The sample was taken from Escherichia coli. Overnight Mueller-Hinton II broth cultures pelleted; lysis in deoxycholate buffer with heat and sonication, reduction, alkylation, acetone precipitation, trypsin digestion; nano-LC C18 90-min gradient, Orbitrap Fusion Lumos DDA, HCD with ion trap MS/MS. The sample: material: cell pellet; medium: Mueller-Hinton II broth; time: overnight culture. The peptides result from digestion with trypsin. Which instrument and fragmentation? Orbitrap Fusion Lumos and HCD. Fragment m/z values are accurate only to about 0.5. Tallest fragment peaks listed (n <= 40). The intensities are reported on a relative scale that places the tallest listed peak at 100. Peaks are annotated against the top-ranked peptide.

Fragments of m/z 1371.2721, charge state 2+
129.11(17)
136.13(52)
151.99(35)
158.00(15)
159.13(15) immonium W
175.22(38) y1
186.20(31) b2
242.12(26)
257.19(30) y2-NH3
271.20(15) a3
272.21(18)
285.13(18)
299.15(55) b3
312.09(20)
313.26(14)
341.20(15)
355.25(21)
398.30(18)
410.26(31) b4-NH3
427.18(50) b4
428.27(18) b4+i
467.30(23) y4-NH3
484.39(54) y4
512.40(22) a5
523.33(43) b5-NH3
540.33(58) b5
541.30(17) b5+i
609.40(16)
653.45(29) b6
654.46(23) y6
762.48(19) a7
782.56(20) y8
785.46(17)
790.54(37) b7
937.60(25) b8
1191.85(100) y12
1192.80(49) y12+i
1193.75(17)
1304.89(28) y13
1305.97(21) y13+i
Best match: NALQLLHFWNAEIPLAQGAAVPLVR, 0.99
Modifications: none
Theoretical neutral mass: 2740.5177 Da
Precursor mass error: +4.4 ppm
Bonds covered: 13 of 24
From protein: Non-specific ribonucleoside hydrolase RihC (rihC, Q8XA41)
Order taken from the database: N1-A2, W9-E12, P14-Q17, G18-A19, A20-V21, P22-V24